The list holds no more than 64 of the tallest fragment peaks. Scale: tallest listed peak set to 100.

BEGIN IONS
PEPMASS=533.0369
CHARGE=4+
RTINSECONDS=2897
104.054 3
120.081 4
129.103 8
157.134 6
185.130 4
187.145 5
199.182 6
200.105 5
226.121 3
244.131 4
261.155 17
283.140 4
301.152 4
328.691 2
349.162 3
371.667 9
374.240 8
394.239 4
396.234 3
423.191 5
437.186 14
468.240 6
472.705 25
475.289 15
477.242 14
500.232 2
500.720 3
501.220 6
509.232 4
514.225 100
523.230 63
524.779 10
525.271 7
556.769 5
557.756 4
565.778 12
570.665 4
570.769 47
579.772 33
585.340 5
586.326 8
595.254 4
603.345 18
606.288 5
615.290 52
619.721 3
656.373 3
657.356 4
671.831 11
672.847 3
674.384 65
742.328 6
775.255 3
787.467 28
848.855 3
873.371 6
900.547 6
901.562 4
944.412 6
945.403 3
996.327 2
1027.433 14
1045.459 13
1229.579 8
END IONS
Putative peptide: DRHGEFMATLALIAQTLNK
Probability correct: 99%
Alternative assignments: none in contention
Modifications: none | Calculated monoisotopic mass: 2128.1099 Da | Precursor error: +4.0 ppm | Explained intensity: 84% | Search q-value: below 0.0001 | Protein match: Adenylosuccinate lyase (purB, Q6LYM0) | Taxon: Methanococcus maripaludis | Stretches of unproven order: D1-E5, N18-K19
Peak labels:
mz,ion
261.155,y2
374.240,y3
475.289,y4
603.345,y5
674.384,y6
787.467,y7
394.239,y7(2+)
900.547,y8
595.254,b5
742.328,b6
371.667,b6(2+)
873.371,b7
437.186,b7(2+)
944.412,b8
472.705,b8(2+)
1045.459,b9
523.230,b9(2+)
349.162,b9(3+)
579.772,b10(2+)
1229.579,b11
615.290,b11(2+)
671.831,b12(2+)
129.103,y1-H2O
244.131,y2-NH3
585.340,y5-H2O
586.326,y5-NH3
656.373,y6-H2O
657.356,y6-NH3
328.691,y6-H2O(2+)
1027.433,b9-H2O
514.225,b9-H2O(2+)
570.769,b10-H2O(2+)
606.288,b11-H2O(2+)
157.134,int LA-CO
185.130,int LA
200.105,int AQ
283.140,int AQT-H2O
301.152,int AQT
104.054,imm(M)
120.081,imm(F)

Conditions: Organisms in this study: Nitratidesulfovibrio vulgaris str. Hildenborough and Methanococcus maripaludis S2. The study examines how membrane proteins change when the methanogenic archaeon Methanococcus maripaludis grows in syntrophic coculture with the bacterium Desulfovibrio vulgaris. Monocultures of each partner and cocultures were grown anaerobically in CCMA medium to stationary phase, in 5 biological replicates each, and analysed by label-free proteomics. Sample details: treatment: monoculture; material: whole cells; medium: CCMA medium, anaerobic, 37 °C; time: stationary phase. The proteins had been digested by trypsin. Acquisition details: instrument Orbitrap Exploris 480, fragmentation HCD.